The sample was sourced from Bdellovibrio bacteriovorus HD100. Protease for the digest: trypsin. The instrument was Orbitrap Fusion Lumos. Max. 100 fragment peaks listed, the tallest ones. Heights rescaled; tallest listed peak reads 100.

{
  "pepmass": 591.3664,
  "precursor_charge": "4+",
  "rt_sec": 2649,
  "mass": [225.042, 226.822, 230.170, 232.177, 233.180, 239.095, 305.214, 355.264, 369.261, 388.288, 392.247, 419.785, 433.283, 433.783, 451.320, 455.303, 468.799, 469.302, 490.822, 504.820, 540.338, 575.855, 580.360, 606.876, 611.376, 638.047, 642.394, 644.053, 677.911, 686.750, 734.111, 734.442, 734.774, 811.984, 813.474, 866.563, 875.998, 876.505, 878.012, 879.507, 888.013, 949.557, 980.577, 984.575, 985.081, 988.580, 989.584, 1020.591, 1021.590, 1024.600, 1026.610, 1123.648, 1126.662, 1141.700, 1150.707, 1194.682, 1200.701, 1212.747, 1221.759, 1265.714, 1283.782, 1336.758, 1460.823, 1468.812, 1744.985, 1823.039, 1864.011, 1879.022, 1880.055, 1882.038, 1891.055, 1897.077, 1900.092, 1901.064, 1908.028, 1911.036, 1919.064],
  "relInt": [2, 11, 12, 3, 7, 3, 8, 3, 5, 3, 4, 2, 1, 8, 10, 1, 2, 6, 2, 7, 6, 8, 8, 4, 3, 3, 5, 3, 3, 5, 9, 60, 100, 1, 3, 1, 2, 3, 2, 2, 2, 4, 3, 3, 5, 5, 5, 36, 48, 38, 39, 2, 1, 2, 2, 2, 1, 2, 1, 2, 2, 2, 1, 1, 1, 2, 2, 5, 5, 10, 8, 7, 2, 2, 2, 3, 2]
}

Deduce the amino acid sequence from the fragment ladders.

The precursor's neutral mass is 2361.436 Da, given m/z 591.3664 and charge 4+.

y ions in order from the C-terminus, measured from water plus a proton (19.018):
y1 451.320: +432.302 = K(+304.21)
y2 580.360: +129.040 = E
y4 1141.700: +561.340 = a gap consistent with E + K(+304.21)
y5 1212.747: +71.047 = A
y6 1283.782: +71.035 = A
The last y ion falls 1078.66 short of MH+, which corresponds to a gap of unknown composition

Reading the b ions from the N-terminus, with a proton (1.007) as the start:
b2 866.563: +865.556 = a gap consistent with E + K(+304.21), after taking off the terminal +304.21
b? 1150.707: +284.144 = a gap consistent with F + H, or Q + R

Between the cleavages of b 866.563 and y 1283.782, by the precursor mass: 213.11 = a gap consistent with G + R, or N + V

Reading, N- to C-terminus: <gap 865.556><gap 213.11>AA<gap 561.340>EK(tmtpro) (unresolved stretches are given as masses).

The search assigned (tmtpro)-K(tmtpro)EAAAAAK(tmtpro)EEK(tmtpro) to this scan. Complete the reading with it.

The gap of 865.556 is (tmtpro)-K(tmtpro)E, calculated 865.552.
The gap of 213.11 is AAA, calculated 213.111.
The gap of 561.340 is K(tmtpro)E, calculated 561.345.
Total: 2361.437 Da calculated, 2361.436 Da from the precursor.

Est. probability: 0.99
Ion assignments: 305.21 whole tag | 369.26 b1++ | 433.78 b2++ | 451.32 y1+ | 469.30 b3++ | 504.82 b4++ | 540.34 b5++ | 575.86 b6++ | 580.36 y2+ | 606.88 y5++ | 611.38 b7++ | 638.05 b10+++ | 642.39 y6++ | 677.91 y7++ | 813.47 y10++ | 866.56 b2+ | 1141.70 y4+ | 1150.71 b6+ | 1212.75 y5+ | 1283.78 y6+